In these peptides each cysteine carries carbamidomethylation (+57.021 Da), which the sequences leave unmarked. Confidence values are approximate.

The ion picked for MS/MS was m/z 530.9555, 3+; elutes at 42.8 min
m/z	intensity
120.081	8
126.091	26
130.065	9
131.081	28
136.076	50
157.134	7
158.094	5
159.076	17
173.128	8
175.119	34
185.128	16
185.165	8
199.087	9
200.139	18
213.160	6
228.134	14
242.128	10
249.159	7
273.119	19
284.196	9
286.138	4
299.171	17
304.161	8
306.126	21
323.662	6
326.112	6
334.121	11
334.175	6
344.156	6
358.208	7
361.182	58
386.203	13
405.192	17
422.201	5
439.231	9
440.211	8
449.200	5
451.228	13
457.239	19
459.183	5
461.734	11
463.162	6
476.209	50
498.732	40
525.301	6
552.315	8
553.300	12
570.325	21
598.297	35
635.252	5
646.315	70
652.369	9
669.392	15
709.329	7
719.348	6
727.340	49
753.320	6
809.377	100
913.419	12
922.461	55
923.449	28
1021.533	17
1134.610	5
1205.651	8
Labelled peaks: 175.119 [y1], 304.161 [y2], 361.182 [y3], 476.209 [y4], 646.315 [y5], 323.662 [y5^2], 809.377 [y6], 405.192 [y6^2], 922.461 [y7], 461.734 [y7^2], 1021.533 [y8], 1134.610 [y9], 1205.651 [y10], 159.076 [b2], 273.119 [b3], 386.203 [b4], 457.239 [b5], 570.325 [b6], 669.392 [b7], 158.094 [y1-17], 344.156 [y3-17], 459.183 [y4-17], 439.231 [b5-18], 440.211 [b5-17], 552.315 [b6-18], 553.300 [b6-17], 652.369 [b7-17], 131.081 [a2], 358.208 [a4], 157.134 [int. IA-28], 185.128 [int. IA], 185.165 [int. LV-28], 200.139 [int. NI-28], 213.160 [int. LV], 228.134 [int. NI], 284.196 [int. ALV], 286.138 [int. K(+42.01)D], 299.171 [int. ANI], 334.175 [int. YK(+42.01)], 449.200 [int. YK(+42.01)D], 126.091 [imm(K(ac)-17)], 136.076 [imm(Y)]
Leading candidate: SANIALVLYK(+42.01)DGER
ID confidence: 0.90
Also possible: nothing close
Molecular formula: C70H115N19O23; Monoisotopic mass: 1589.8413 Da; Explained intensity: 73%; Measured neutral mass: 1589.845 Da

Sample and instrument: Sample conditions: method: data-dependent acquisition. Enzyme used for proteolysis: trypsin. Peptide fragmentation: HCD.